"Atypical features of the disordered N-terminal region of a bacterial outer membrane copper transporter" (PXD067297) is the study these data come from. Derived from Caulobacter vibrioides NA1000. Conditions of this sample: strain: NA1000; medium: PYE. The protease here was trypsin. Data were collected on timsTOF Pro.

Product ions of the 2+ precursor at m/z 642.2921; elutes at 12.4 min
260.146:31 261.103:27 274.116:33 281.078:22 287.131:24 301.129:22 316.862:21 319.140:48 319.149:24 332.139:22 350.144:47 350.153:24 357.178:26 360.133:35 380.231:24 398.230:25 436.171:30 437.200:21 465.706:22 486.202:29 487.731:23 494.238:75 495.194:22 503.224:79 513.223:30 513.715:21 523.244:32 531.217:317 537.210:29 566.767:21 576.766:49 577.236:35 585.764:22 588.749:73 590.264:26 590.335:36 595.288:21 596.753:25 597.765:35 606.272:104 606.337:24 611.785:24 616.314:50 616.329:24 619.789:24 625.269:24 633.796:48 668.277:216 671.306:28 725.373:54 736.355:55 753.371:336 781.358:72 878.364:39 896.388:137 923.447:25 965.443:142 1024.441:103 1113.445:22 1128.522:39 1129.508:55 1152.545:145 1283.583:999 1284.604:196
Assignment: MKQDIHPDYH
Reliability: 99%
PTMs: none
Calculated mass: 1282.5765 Da
Precursor mass error: -5.3 ppm
Cleavages seen: 8 of 9
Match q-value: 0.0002
Species: Caulobacter vibrioides
Observed mass: 1282.570 Da
Termini: one end was not made by the enzyme
Explained peaks:
  260.146 b2
  301.129 y2-18
  319.140 y2
  350.144 HPD internal
  357.178 QDI internal
  486.202 b4-17
  494.238 QDIH internal
  503.224 b4
  531.217 y4
  576.766 y9^2
  616.314 b5
  668.277 y5
  725.373 a6
  736.355 b6-17
  753.371 b6
  781.358 y6
  878.364 y7-18
  896.388 y7
  965.443 b8
  1024.441 y8
  1128.522 b9
  1152.545 y9
  1283.583 precursor